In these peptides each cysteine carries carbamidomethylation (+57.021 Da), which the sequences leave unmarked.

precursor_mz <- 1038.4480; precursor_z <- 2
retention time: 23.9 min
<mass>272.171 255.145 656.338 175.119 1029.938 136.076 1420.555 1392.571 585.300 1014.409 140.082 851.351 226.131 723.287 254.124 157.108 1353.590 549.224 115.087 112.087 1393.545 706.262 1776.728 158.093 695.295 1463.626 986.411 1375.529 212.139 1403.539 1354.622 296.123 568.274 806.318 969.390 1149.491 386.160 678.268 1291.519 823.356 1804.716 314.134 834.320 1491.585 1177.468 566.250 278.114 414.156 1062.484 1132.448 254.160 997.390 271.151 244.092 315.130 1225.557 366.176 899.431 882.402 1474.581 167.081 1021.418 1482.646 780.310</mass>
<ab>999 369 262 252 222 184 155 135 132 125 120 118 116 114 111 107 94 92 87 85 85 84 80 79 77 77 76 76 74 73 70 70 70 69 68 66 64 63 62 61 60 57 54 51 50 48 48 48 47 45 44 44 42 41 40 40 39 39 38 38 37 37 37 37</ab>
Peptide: RNCYEGAYYNEAPSEPR [0.99]
Theoretical neutral mass: 2074.8803 Da
Precursor error: +0.6 ppm
Matched intensity: 79%
Cleavages seen: 13 of 16
Neutral mass: 2074.881 Da
Peak labels: {"immonium R-NH3": 112.087, "immonium Y": 136.076, "y_1-H2O": 157.108, "y_1-NH3": 158.093, "y_1": 175.119, "internal NE": 244.092, "b_2-NH3": 254.124, "y_2-H2O": 254.160, "y_2-NH3": 255.145, "b_2": 271.151, "y_2": 272.171, "internal YN": 278.114, "internal PSE-H2O": 296.123, "internal PSE": 314.134, "internal NEA": 315.130, "b_3-NH3": 414.156, "y_5-NH3": 568.274, "y_5": 585.300, "y_6": 656.338, "a_5": 695.295, "b_5-NH3": 706.262, "b_5": 723.287, "b_6": 780.310, "y_14²⁺": 823.356, "b_7-NH3": 834.320, "b_7": 851.351, "y_8-NH3": 882.402, "y_8": 899.431, "a_8": 986.411, "b_8-NH3": 997.390, "b_8": 1014.409, "p-NH3²⁺": 1029.938, "y_9": 1062.484, "b_9": 1177.468, "y_10": 1225.557, "b_10": 1291.519, "y_12": 1353.590, "a_11": 1392.571, "b_11-NH3": 1403.539, "b_11": 1420.555, "b_12-NH3": 1474.581, "y_13": 1482.646, "b_12": 1491.585, "a_15": 1776.728, "b_15": 1804.716}

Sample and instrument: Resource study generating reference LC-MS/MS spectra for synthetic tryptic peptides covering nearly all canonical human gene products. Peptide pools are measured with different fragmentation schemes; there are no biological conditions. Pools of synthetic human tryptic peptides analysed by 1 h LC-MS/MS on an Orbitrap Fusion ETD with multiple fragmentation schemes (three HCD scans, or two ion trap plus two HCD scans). Experimental condition: run type: standard. MS/MS fragmentation: HCD. Sample: chemically synthesised peptides.